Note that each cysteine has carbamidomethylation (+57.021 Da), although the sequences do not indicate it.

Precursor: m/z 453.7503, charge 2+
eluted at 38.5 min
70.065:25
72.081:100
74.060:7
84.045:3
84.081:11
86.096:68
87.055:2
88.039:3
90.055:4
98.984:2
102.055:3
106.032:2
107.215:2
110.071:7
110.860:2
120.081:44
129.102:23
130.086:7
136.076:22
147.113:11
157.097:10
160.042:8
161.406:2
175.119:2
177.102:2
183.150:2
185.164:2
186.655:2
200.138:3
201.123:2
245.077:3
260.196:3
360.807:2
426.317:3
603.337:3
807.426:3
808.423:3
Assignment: VGFDEVLK
Conf.: fairly confident
Not ruled out: n/a
PTMs: none
Chemical formula: C42H67N9O13
Theoretical neutral mass: 905.4858 Da
Mass error: +0.2 ppm
Share of listed intensity explained: 73%
Cleavages seen: 5 of 7
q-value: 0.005
Protein match: DNA polymerase I (polA, P56105)
Residues: 437-444
Organism: Helicobacter pylori
Neutral mass: 905.486 Da
Residues the ladder does not order: D4-V6
Identified fragments:
70.065:25 [none]
72.081:100 [imm(V)]
74.060:7 [none]
84.045:3 [imm(E-H2O)]
84.081:11 [imm(K-NH3)]
86.096:68 [imm(L/I)]
87.055:2 [none]
88.039:3 [imm(D)]
90.055:4 [none]
98.984:2 [none]
102.055:3 [imm(E)]
106.032:2 [none]
107.215:2 [none]
110.071:7 [none]
110.860:2 [none]
120.081:44 [imm(F)]
129.102:23 [a2]
130.086:7 [y1-NH3]
136.076:22 [none]
147.113:11 [y1]
157.097:10 [b2]
160.042:8 [none]
161.406:2 [none]
175.119:2 [none]
177.102:2 [none]
183.150:2 [none]
185.164:2 [none]
186.655:2 [none]
200.138:3 [none]
201.123:2 [none]
245.077:3 [int DE]
260.196:3 [y2]
360.807:2 [none]
426.317:3 [none]
603.337:3 [y5]
807.426:3 [y7]
808.423:3 [none]

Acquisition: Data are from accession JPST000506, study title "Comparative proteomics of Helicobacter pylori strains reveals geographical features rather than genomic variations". Sample conditions: organism: Helicobacter pylori. Proteins were cut into peptides with trypsin.